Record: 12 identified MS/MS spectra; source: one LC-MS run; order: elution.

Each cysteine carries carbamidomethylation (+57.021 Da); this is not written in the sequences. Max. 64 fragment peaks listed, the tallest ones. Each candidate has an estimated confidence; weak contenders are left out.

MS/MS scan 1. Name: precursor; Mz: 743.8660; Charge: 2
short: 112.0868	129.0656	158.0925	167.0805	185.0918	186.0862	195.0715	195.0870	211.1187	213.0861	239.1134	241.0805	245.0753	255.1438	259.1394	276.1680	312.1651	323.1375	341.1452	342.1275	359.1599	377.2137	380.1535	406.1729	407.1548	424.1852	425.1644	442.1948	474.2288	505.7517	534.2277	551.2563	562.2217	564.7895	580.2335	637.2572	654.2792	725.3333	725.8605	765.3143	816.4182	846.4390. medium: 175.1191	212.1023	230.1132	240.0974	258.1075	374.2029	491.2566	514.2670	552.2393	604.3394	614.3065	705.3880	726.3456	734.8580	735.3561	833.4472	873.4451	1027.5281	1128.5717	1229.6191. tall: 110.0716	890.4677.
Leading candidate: QETTHGQTINTTR, 0.99
Molecular formula: C59H99N21O24
Mass error: +0.2 ppm
Matched intensity: 76%
Source protein: Filaggrin-2 (FLG2, Q5D862)
What each peak is: 110.0716 imm(H), 112.0868 imm(R-NH3), 158.0925 y1-NH3, 175.1191 y1, 186.0862 int. GQ, 195.0870 int. HG, 211.1187 int. TH-CO, 230.1132 a2, 239.1134 int. TH, 240.0974 b2-H2O, 241.0805 b2-NH3, 258.1075 b2, 259.1394 y2-NH3, 276.1680 y2, 341.1452 b3-H2O, 342.1275 b3-NH3, 359.1599 b3, 377.2137 y3, 442.1948 b8++, 474.2288 y4-NH3, 491.2566 y4, 505.7517 y9-NH3++, 514.2670 y9++, 564.7895 y10++, 580.2335 b5-NH3, 604.3394 y5, 637.2572 b6-NH3, 654.2792 b6, 705.3880 y6, 734.8580 p-H2O++, 735.3561 p-NH3++, 765.3143 b7-NH3, 816.4182 y7-NH3, 833.4472 y7, 873.4451 y8-NH3, 890.4677 y8, 1027.5281 y9, 1128.5717 y10, 1229.6191 y11

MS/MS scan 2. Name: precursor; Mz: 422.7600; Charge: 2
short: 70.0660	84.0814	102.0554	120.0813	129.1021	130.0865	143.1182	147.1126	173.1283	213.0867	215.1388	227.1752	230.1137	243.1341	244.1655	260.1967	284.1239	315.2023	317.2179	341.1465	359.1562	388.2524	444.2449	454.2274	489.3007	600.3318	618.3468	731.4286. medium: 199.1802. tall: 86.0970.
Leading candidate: LLETAGIK, 0.99
Molecular formula: C38H69N9O12
Mass error: -1.3 ppm
Matched intensity: 88%
Source protein: Collagen alpha-1(VII) chain (COL7A1, Q02388)
What each peak is: 84.0814 imm(K-NH3), 86.0970 imm(L/I), 102.0554 imm(E), 129.1021 y1-H2O, 130.0865 y1-NH3, 147.1126 y1, 199.1802 a2, 215.1388 int. LE-CO, 227.1752 b2, 230.1137 int. TAG, 243.1341 int. LE, 260.1967 y2, 317.2179 y3, 359.1562 int. ETAG, 388.2524 y4, 489.3007 y5, 600.3318 y6-H2O, 618.3468 y6, 731.4286 y7

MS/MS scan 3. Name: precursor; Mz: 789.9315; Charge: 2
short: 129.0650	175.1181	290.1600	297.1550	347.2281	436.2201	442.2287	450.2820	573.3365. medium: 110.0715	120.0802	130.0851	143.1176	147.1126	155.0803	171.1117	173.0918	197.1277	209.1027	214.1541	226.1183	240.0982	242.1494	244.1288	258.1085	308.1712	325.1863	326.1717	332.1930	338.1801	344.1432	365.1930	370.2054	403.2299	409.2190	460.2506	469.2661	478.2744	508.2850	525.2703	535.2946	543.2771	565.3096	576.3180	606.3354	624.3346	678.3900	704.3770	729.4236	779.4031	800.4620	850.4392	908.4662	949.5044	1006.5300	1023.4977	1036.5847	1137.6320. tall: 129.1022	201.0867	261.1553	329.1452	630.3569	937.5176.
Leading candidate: AEQITVHAVGIGAANK, 0.99
Molecular formula: C68H115N21O22
Mass error: -2.6 ppm
Matched intensity: 74%
Source protein: Collagen alpha-5(VI) chain (COL6A5, A8TX70)
What each peak is: 110.0715 imm(H), 129.0650 int. GA, 129.1022 y1-H2O, 130.0851 y1-NH3, 143.1176 int. AV-CO, 147.1126 y1, 171.1117 int. AV, 173.0918 a2, 201.0867 b2, 209.1027 int. HA, 214.1541 int. QI-CO, 240.0982 int. EQ-H2O, 242.1494 int. QI, 244.1288 y2-NH3, 258.1085 int. EQ, 261.1553 y2, 308.1712 int. VHA, 329.1452 b3, 332.1930 y3, 338.1801 int. TVH, 365.1930 int. HAVG, 403.2299 y4, 409.2190 int. TVHA, 442.2287 b4, 460.2506 y5, 469.2661 y10++, 525.2703 b5-H2O, 543.2771 b5, 573.3365 y6, 624.3346 b13++, 630.3569 y7, 729.4236 y8, 779.4031 b7, 800.4620 y9, 850.4392 b8, 937.5176 y10, 949.5044 b9, 1006.5300 b10, 1036.5847 y11, 1137.6320 y12

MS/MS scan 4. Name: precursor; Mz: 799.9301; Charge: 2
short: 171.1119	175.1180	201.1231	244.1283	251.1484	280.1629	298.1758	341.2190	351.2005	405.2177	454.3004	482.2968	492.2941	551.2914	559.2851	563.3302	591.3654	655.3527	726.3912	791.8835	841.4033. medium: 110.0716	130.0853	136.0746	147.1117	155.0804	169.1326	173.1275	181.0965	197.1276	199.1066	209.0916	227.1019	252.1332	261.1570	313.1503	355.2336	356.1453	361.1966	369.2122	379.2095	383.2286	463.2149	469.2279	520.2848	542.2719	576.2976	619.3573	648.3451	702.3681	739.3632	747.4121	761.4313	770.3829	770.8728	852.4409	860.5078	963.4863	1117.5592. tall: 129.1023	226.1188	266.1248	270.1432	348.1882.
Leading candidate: VPTAIHQLYLDSNK, 0.99
Molecular formula: C72H115N19O22
Mass error: -0.5 ppm
Matched intensity: 62%
Source protein: Prolargin (PRELP, P51888)
What each peak is: 110.0716 imm(H), 129.1023 y1-H2O, 130.0853 y1-NH3, 136.0746 imm(Y), 147.1117 y1, 169.1326 a2, 197.1276 b2, 244.1283 y2-NH3, 252.1332 int. PTA-H2O, 261.1570 y2, 270.1432 int. PTA, 280.1629 b3-H2O, 298.1758 b3, 341.2190 a4, 348.1882 y3, 351.2005 b4-H2O, 369.2122 b4, 379.2095 int. IHQ, 383.2286 int. PTAI, 454.3004 a5, 463.2149 y4, 482.2968 b5, 492.2941 int. IHQL, 520.2848 int. PTAIH, 542.2719 int. HQLY, 559.2851 y9++, 576.2976 y5, 619.3573 b6, 648.3451 int. PTAIHQ, 739.3632 y6, 747.4121 b7, 852.4409 y7, 860.5078 b8, 963.4863 y8-NH3, 1117.5592 y9

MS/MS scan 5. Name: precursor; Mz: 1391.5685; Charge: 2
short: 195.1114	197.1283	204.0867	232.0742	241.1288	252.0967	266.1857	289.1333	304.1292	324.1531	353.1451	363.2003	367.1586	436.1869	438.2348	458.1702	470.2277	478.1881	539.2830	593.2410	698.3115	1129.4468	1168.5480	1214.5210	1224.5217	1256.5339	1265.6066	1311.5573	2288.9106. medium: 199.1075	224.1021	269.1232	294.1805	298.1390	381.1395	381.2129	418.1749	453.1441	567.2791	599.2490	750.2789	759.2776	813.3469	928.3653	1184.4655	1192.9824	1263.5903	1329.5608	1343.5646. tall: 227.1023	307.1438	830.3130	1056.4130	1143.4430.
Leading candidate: GNPEPPVSGEMDDNSLSPEACYECK, 0.90
Molecular formula: C113H172N30O46S3
Mass error: +0.7 ppm
Matched intensity: 79%
Source protein: Fibrillin-1 (FBN1, P35555)
What each peak is: 195.1114 int. PP, 197.1283 int. PV, 199.1075 int. PE-CO, 227.1023 int. PE, 232.0742 int. AC, 241.1288 a3, 252.0967 b3-NH3, 269.1232 b3, 289.1333 y2-H2O, 294.1805 int. PPV, 298.1390 int. PEA, 307.1438 y2, 324.1531 int. PEP, 381.1395 b4-NH3, 381.2129 int. PPVS, 418.1749 y3-H2O, 436.1869 y3, 438.2348 int. PPVSG, 453.1441 int. CYE, 458.1702 int. PEAC, 470.2277 int. PVSGE, 478.1881 b5-NH3, 567.2791 int. PPVSGE, 599.2490 y4, 750.2789 int. PEACYE, 759.2776 y5, 830.3130 y6, 1056.4130 y8, 1143.4430 y9, 1184.4655 y21-NH3++, 1192.9824 y21++, 1256.5339 y10, 1343.5646 y11

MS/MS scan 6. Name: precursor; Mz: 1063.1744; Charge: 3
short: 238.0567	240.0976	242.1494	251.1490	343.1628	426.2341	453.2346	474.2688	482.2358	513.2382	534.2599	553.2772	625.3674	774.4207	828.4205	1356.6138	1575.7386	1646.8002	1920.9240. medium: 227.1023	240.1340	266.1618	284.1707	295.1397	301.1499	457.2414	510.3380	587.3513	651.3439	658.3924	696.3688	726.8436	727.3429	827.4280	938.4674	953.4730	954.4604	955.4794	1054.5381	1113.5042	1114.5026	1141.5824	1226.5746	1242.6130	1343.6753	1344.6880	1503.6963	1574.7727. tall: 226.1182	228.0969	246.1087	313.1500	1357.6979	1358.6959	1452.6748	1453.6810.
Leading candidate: NMPQSPAAVNTGVSTSAACTTSVQSDDLLHK, 0.90
Molecular formula: C130H215N39O50S2
Mass error: +2.9 ppm
Matched intensity: 23%
Source protein: Collagen alpha-1(XVII) chain (COL17A1, Q9UMD9)
What each peak is: 266.1618 y2-H2O, 284.1707 y2, 510.3380 y4, 625.3674 y5, 827.4280 y7, 938.4674 y8-NH3, 955.4794 y8, 1054.5381 y9, 1141.5824 y10, 1242.6130 y11, 1343.6753 y12, 1344.6880 y12 isotope, 1503.6963 y13, 1574.7727 y14, 1920.9240 y18

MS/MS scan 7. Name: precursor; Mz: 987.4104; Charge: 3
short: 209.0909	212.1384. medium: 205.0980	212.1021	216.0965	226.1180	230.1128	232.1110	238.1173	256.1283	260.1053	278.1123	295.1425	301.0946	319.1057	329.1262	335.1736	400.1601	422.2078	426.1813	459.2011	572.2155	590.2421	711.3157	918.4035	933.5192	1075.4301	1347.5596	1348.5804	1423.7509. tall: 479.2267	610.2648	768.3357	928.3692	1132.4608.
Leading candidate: VCSANGFMTQTTNNSSQGFCGTMGSGMK, 0.90
Molecular formula: C117H186N36O44S5
Mass error: +2.2 ppm
Matched intensity: 79%
Source protein: Desmocollin-3 (DSC3, Q14574)
What each peak is: 205.0980 int. GF, 212.1021 int. TQ-H2O, 216.0965 int. TN, 230.1128 int. TQ, 232.1110 a2, 260.1053 b2, 301.0946 int. CSA-H2O, 319.1057 int. CSA, 329.1262 b3-H2O, 335.1736 y3, 400.1601 b4-H2O, 422.2078 y4, 479.2267 y5, 572.2155 b6-NH3, 610.2648 y6, 711.3157 y7, 768.3357 y8, 928.3692 y9, 1075.4301 y10, 1132.4608 y11, 1347.5596 y13

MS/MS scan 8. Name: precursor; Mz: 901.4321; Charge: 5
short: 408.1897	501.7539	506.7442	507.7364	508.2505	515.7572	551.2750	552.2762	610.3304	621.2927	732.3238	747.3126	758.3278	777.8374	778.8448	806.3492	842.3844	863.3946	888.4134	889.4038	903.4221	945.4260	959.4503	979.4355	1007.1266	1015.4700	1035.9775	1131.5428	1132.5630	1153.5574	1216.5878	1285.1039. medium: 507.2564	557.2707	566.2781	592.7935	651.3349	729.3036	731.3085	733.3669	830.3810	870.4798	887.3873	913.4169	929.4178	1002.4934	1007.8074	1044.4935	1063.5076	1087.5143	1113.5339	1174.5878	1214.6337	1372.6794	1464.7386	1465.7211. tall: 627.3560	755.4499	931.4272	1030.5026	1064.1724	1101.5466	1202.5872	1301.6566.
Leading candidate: ALCDRDVTVTAIGIGDMFHEKHESENLYSIACDKPQQVR, 0.90
Molecular formula: C191H304N56O64S3
Mass error: -3.9 ppm
Matched intensity: 71%
Source protein: Collagen alpha-2(VI) chain (COL6A2, P12110)
What each peak is: 506.7442 b9-H2O++, 515.7572 b9++, 551.2750 y9++, 557.2707 b10-H2O++, 566.2781 b10++, 592.7935 b11-H2O++, 610.3304 y5-NH3, 627.3560 y5, 651.3349 y11++, 731.3085 b6, 755.4499 y6, 830.3810 b7, 870.4798 y7, 913.4169 b8-H2O, 931.4272 b8, 959.4503 b18-H2O++, 1030.5026 b9, 1044.4935 y26+++, 1063.5076 y27+++, 1087.5143 y18++, 1101.5466 y9, 1113.5339 b10-H2O, 1131.5428 b10, 1174.5878 a11, 1202.5872 b11, 1214.6337 y10, 1301.6566 y11, 1372.6794 b13, 1464.7386 y12

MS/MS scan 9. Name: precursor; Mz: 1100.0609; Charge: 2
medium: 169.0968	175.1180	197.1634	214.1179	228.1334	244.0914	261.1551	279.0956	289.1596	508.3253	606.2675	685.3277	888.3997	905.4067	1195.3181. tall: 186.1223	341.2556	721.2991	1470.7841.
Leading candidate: KLVDYILGTYQAIDEDTNK, 0.90
Molecular formula: C98H155N23O34
Mass error: -1.6 ppm
Matched intensity: 30%
Source protein: Desmoglein-3 (DSG3, P32926)
What each peak is: 261.1551 y2, 341.2556 b3, 606.2675 y5, 721.2991 y6, 888.3997 y8-NH3, 905.4067 y8

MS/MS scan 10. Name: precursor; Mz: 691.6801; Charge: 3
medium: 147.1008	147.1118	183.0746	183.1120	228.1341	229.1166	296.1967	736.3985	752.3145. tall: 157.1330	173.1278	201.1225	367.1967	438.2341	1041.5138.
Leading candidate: VTIAQGYDALSSMANIAGYK, 0.90
Molecular formula: C91H145N23O30S
Mass error: -3.1 ppm
Matched intensity: 74%
Source protein: NAD(P) transhydrogenase, mitochondrial (NNT, Q13423)
What each peak is: 147.1118 y1, 173.1278 a2, 183.1120 b2-H2O, 201.1225 b2, 228.1341 int. NI, 296.1967 b3-H2O, 367.1967 y3, 438.2341 y4, 736.3985 y7, 1041.5138 y10

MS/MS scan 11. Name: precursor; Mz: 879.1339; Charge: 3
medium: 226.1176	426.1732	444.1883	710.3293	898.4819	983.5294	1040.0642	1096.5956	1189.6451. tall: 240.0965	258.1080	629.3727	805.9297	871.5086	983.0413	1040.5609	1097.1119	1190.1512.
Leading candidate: EQWLNGLALPERLEDLEVVQQR, 0.90
Molecular formula: C116H187N33O37
Mass error: +1.3 ppm
Matched intensity: 62%
Source protein: Spectrin beta chain, non-erythrocytic 2 (SPTBN2, O15020)
What each peak is: 240.0965 b2-H2O, 258.1080 b2, 426.1732 b3-H2O, 444.1883 b3, 629.3727 y5, 710.3293 b6-H2O, 805.9297 y13++, 983.0413 y17++, 1040.0642 y18++, 1096.5956 y19++, 1189.6451 y20++, 1190.1512 y20++ isotope

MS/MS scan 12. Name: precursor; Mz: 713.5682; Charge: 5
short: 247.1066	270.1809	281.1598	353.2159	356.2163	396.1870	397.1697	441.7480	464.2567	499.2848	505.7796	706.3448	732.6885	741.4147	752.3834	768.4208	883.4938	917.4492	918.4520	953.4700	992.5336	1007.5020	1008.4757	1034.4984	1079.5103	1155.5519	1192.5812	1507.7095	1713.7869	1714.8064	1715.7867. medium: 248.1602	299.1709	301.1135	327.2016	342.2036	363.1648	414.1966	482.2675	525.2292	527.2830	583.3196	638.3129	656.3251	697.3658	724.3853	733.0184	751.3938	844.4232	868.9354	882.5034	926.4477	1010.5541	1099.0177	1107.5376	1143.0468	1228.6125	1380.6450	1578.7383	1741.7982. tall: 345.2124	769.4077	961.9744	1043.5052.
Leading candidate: LEIGQDLIQVAVAQYADTVRPEFYFNTHPTK, 0.99
Molecular formula: C163H247N41O49
Mass error: -1.4 ppm
Matched intensity: 75%
Source protein: Collagen alpha-3(VI) chain (COL6A3, P12111)
What each peak is: 248.1602 y2, 270.1809 int. VAV, 299.1709 int. IGQ, 301.1135 int. GQD, 327.2016 y3-H2O, 342.2036 int. DLI, 345.2124 y3, 356.2163 b3, 363.1648 int. AQY, 414.1966 int. IGQD, 464.2567 y4-H2O, 482.2675 y4, 583.3196 y5, 638.3129 b6-H2O, 656.3251 b6, 697.3658 y6, 741.4147 a7, 751.3938 b7-H2O, 752.3834 b7-NH3, 769.4077 b7, 844.4232 y7, 868.9354 y14++, 882.5034 b8, 917.4492 y15-H2O++, 926.4477 y15++, 953.4700 y16-NH3++, 961.9744 y16++, 992.5336 b9-H2O, 1007.5020 y8, 1010.5541 b9, 1034.4984 y17-H2O++, 1043.5052 y17++, 1099.0177 y18-NH3++, 1107.5376 y18++, 1143.0468 y19++, 1192.5812 y20++, 1380.6450 y11

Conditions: This one is from Homo sapiens. Sample conditions: material: skin, inner arm (sun-protected). Protease: trypsin. Data were collected on LTQ Orbitrap Velos.